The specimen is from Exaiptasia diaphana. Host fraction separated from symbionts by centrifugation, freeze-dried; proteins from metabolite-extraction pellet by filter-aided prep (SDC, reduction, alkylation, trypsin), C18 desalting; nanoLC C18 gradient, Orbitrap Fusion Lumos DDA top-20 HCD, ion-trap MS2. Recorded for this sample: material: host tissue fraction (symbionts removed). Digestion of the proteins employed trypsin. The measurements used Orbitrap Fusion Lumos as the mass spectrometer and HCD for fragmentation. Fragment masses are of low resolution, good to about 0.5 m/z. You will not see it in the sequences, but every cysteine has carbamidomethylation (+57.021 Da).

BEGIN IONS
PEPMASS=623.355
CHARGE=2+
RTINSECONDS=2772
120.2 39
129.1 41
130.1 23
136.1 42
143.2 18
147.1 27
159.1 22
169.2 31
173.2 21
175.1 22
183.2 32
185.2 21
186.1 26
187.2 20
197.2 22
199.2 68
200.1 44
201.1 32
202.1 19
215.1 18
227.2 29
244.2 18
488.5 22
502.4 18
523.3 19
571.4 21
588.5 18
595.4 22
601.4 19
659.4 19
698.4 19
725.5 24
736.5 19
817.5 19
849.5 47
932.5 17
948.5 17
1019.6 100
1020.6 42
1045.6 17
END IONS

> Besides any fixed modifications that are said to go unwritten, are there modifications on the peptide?
No modifications to list.

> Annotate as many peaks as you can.
175.1 -> y1+ +R, 488.5 -> y4+ +TIV, 601.4 -> y5+ +I, 817.5 -> y7+ +SE, 932.5 -> y8+ +D, 1019.6 -> y9+ +S, 227.2 -> b2+ +LL, 199.2 -> a2+, 1020.6 -> y9+ M+1

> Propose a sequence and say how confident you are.
* LLSDSEITIVR: 99%

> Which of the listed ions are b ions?
b2.

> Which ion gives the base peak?
The signal at m/z 1019.6 corresponds to y9+, namely the last 9 residues (SDSEITIVR), charge 1+.

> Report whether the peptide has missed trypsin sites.
There are none.

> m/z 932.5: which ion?
m/z 932.5 is due to y8+, that is, the last 8 residues (DSEITIVR), charge 1+.